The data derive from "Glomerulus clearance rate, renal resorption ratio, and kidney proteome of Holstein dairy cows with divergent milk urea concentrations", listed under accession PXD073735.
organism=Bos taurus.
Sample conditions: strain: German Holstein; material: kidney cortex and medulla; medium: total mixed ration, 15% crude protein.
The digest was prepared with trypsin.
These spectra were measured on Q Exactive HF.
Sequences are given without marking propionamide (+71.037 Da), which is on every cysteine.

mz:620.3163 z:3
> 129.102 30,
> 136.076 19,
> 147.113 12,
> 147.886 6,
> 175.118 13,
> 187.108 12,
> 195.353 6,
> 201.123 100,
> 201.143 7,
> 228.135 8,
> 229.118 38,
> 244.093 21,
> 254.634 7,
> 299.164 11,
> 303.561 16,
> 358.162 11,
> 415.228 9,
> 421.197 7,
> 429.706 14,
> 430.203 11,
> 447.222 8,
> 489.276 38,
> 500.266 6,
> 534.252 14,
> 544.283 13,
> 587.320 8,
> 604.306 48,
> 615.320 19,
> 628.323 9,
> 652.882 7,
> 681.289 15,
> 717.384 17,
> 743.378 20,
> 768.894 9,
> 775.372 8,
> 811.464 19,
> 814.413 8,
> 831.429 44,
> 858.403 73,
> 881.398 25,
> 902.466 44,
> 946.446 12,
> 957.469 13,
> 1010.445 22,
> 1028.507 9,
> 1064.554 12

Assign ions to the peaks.
mz,ion
201.123,int LD-CO
858.403,b8
604.306,y5
902.466,y8
831.429,y7
229.118,int LD
489.276,y4
244.093,int QD
743.378,b7
615.320,b6
717.384,y6
429.706,b8^2
544.283,b5
957.469,b9
175.118,y1
187.108,int SV
628.323,b12^2
1028.507,b10
587.320,a6
228.135,int NL
421.197,b8-NH3^2

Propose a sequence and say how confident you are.
RGQTTAQDVANLDSVQR
ID confidence: 99%
Close rivals: nothing close

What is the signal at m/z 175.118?
Assignment for m/z 175.118: y1, i.e. the last residue (R), charge 1+.

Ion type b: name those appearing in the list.
b5, b6, b7, b8, b9, b10 and b12.

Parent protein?
Epiplakin 1 (EPPK1, A0A3Q1LMV9), residues 588 to 604.

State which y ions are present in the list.
y1, y4, y5, y6, y7 and y8.